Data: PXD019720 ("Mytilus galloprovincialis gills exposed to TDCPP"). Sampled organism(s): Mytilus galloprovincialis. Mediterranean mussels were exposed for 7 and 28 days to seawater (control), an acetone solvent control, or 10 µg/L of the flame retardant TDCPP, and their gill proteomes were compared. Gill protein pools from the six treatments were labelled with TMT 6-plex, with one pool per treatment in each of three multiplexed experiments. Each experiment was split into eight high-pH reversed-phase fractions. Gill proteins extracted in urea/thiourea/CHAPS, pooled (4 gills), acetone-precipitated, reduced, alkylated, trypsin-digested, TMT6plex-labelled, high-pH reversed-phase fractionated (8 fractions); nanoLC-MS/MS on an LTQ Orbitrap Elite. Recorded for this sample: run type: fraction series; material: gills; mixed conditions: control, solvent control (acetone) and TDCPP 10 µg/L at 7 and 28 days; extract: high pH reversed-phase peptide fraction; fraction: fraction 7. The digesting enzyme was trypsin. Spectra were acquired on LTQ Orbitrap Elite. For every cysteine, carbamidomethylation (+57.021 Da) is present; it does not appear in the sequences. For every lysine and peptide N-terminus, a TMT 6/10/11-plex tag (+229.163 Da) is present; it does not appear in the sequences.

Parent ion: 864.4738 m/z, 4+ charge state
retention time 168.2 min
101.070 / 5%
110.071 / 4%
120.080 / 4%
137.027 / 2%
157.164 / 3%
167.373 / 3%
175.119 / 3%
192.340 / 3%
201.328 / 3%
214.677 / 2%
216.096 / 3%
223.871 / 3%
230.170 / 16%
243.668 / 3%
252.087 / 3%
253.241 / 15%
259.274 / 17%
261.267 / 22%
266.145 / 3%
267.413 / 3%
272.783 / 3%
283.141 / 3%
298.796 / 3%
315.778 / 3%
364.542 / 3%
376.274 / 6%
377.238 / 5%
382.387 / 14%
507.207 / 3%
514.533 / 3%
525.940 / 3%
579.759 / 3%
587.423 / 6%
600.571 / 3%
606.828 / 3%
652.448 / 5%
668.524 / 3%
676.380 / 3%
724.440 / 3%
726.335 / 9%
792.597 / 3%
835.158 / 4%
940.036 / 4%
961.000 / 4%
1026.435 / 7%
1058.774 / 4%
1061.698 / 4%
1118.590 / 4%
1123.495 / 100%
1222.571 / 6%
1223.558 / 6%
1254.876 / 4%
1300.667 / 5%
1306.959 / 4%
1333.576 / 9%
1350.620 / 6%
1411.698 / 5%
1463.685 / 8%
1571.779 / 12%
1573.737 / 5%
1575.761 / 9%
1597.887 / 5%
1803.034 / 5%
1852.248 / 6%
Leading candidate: KPGRPAILEADSQGILQVPGQDWSMFR
Estimated confidence: 90%
Also possible: none close
Chemical formula: C149[13C]8H250N40[15N]2O43S
Bonds covered: 9 of 26
Protein match: Allantoate amidinohydrolase (MGAL_10B013407, A0A8B6HRT0)
Residues: 216-242
Taxon: Mytilus galloprovincialis
Order taken from the database: P2-G14, G20-D22, W23-F26
Assignments: 175.119 y1, 726.335 y5, 1026.435 y8, 1123.495 y9, 1222.571 y10, 1350.620 y11, 1463.685 y12, 587.423 b1, 940.036 b14(2+), 1333.576 y11-17, 283.141 int(PGQ), 101.070 Imm-Q, 120.080 Imm-F, 230.170 tag ion